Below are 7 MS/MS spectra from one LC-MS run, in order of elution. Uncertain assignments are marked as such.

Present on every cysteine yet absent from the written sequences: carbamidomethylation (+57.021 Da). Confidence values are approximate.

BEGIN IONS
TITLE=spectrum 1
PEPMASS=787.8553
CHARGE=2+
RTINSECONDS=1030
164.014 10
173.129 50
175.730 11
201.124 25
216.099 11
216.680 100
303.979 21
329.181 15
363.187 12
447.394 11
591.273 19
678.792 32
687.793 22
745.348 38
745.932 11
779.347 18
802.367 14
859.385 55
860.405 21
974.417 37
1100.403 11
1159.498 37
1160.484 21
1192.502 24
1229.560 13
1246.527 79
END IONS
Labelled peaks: y3 +SEK 363.187; y6 +GGN 591.273; y8 +PG 745.348; y9 +G 802.367; y10 +G 859.385; y11 +D 974.417; y13 +GQ 1159.498; y14 +S 1246.527; y15++ +Q 687.793; b2 +SL 201.124; b3 +Q 329.181; y15-H2O++ 678.792; a2 173.129; precursor-NH3++ 779.347; internal QS 216.099
Top hit: SLQSGQDGGPGGGNSEK (near certain, 99%)
Bonds covered: 9 of 16 | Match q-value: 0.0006

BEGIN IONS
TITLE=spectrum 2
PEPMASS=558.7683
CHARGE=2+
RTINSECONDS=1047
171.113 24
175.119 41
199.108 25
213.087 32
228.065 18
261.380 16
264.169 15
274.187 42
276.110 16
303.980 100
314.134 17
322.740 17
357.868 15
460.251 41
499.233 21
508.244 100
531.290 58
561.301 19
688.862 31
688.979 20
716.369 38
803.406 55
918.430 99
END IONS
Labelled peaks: y1 +R 175.119; y2 +V 274.187; y4 +GE 460.251; y5 +A 531.290; y7 +GQ 716.369; y8 +S 803.406; y9 +D 918.430; y10++ +P 508.244; b2 +TP 199.108; b3 +D 314.134; y10-H2O++ 499.233; a2 171.113; internal PD 213.087
Top hit: TPDSGQAGEVR (likely, 75%)

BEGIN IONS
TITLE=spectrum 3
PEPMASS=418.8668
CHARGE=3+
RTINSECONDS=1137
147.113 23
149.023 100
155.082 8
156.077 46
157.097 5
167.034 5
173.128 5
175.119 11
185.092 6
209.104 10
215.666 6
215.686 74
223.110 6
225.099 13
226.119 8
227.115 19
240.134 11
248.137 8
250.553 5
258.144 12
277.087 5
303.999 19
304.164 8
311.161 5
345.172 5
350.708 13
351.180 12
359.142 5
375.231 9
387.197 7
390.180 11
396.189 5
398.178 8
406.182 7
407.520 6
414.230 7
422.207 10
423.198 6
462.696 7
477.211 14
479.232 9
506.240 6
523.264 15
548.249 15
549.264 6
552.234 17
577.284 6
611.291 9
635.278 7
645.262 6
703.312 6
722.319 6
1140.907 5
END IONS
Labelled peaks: y1 +H 156.077; y2 +A 227.115; y3 +Y 390.180; y4 +S 477.211; y5 +A 548.249; y6 +S 635.278; b3 +VNH 351.180; b4 +A 422.207; b5 +T 523.264; y2-H2O 209.104; b5-NH3 506.240; b7-H2O++ 345.172
Top hit: VNHATPSASYAH (near certain, 99%)
Bonds covered: 9 of 11 | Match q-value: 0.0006

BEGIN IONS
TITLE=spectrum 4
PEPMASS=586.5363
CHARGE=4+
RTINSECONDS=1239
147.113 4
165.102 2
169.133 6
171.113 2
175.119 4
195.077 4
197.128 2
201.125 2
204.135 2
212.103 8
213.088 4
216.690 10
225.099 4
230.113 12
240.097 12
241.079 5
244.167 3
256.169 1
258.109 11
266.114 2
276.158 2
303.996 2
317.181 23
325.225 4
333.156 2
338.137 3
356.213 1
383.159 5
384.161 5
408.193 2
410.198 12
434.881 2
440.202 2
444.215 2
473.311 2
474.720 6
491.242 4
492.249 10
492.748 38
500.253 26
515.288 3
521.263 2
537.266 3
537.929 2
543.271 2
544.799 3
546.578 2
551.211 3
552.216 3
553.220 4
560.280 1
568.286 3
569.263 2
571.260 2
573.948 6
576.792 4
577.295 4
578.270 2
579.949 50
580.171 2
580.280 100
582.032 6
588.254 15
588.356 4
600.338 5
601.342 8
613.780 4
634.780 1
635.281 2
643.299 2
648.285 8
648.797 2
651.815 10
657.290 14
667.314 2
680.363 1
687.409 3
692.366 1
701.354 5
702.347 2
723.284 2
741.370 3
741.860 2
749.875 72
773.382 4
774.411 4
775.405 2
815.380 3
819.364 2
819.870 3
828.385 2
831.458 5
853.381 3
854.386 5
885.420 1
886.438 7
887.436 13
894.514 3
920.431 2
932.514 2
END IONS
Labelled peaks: y1 +K 147.113; y2 +P 244.167; y4 +TK 473.311; y6 +VD 687.409; y8 +GS 831.458; y9 +T 932.514; y10++ +P 515.288; y13+++ +EGS 434.881; y14++ +T 702.347; b2 +SH 225.099; b11++ 613.780; b12++ +S 657.290; b12-H2O++ 648.285; b16-H2O++ 819.364; precursor-NH3++++ 582.032; b16-H2O++ M+1 819.870
Top hit: SHDSQERVTEGSPTGSVDTKPK as its M+1 isotope (likely, 75%)

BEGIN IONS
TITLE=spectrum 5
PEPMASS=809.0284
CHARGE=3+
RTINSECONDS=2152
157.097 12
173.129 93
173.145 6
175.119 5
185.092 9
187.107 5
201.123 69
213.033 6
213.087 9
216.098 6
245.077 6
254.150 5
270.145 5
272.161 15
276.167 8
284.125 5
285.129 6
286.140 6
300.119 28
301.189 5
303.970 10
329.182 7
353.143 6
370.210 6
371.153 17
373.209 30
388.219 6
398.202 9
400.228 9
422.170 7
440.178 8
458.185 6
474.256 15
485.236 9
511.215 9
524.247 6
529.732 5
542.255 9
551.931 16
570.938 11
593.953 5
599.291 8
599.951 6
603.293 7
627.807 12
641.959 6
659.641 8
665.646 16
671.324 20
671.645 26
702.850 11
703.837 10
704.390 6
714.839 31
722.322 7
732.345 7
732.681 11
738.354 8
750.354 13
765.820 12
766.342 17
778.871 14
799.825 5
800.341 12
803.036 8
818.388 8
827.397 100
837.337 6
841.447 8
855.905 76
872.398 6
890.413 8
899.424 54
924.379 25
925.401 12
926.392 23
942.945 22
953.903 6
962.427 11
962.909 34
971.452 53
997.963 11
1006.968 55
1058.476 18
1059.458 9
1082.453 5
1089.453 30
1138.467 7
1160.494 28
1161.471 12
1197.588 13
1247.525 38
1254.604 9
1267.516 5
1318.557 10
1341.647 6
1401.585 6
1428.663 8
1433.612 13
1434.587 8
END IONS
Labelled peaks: y7 837.337; y8 +S 924.379; y10 +DV 1138.467; y11 +E 1267.516; b7 872.398; b9 +AD 1058.476; b9++ 529.732; b12 +VED 1401.585; b8-NH3 926.392
Top hit: KVEEEQEADVEDVSEEESESK as its M+1 isotope (toss-up, 45%)

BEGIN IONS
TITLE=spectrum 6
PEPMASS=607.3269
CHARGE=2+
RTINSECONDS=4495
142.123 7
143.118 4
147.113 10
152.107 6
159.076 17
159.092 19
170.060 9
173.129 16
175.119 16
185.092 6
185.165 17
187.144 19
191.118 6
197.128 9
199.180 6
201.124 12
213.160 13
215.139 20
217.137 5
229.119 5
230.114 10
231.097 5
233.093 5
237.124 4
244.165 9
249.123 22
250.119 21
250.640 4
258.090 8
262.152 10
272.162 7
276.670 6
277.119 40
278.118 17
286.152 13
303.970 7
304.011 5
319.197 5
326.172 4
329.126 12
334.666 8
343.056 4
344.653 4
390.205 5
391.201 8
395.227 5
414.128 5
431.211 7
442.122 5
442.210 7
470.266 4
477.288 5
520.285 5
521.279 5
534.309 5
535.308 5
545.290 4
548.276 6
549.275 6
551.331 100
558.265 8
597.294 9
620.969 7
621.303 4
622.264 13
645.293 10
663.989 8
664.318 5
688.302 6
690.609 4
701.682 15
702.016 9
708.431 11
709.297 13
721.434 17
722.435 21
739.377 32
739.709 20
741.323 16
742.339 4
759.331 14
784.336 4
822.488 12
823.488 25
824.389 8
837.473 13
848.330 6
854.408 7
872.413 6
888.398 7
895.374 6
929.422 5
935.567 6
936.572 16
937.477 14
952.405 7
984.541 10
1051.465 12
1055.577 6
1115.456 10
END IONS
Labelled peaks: y1 +K 147.113; y3 +TA 319.197; y6 +YII 708.431; y7 +E 837.473; y8 +F 984.541; y9 +A 1055.577; b2 +SA 159.076; b3 +A 230.114; y2-NH3 201.124
Top hit: SAAFEYIITAK (very likely, 85%)
Bonds covered: 6 of 10 | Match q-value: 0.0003

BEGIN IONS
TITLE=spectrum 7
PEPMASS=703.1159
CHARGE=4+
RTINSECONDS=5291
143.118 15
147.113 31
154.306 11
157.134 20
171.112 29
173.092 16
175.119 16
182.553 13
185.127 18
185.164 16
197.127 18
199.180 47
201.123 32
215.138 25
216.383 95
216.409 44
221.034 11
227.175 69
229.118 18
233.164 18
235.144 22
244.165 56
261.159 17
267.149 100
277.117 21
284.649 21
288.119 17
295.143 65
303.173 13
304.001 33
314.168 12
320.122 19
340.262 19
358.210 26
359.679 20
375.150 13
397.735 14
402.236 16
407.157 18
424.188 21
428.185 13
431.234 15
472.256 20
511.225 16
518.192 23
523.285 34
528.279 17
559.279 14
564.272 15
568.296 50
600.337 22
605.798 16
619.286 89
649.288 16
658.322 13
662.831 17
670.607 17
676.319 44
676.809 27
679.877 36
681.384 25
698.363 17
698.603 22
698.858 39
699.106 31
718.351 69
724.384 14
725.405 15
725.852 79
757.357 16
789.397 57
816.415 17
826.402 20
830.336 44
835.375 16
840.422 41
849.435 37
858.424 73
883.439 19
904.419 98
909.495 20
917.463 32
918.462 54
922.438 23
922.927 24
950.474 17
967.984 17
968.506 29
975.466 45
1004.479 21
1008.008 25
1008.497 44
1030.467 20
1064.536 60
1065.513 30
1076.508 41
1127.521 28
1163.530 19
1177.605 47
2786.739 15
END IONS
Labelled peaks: y1 +R 175.119; y2 +Q 303.173; y3 +Q 431.234; y4 +H 568.296; y4++ 284.649; y5 +I 681.384; y6++ +L 397.735; y7 +D 909.495; y12++ 679.877; y23++++ 670.607; b8 1008.497; b11++ +DLD 676.319; b12++ +V 725.852; b15++ +PPA 858.424; b17++ +LA 950.474; b18++ +D 1008.008; b19++ +L 1064.536; precursor-H2O++++ 698.363; precursor-NH3++++ 698.603; precursor-NH3++++ M+1 698.858; precursor-NH3++++ M+2 699.106
Top hit: ERPQDRPEDLDVPPALADLIHQQR as its M+1 isotope (very likely, 90%)
Bonds covered: 12 of 23 | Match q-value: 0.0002

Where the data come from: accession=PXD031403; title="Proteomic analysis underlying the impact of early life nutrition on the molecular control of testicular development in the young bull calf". Origin (species): Bos taurus. Sample conditions: material: testes parenchyma. Protease for the digest: trypsin. Instrument: Q Exactive; fragmentation: HCD.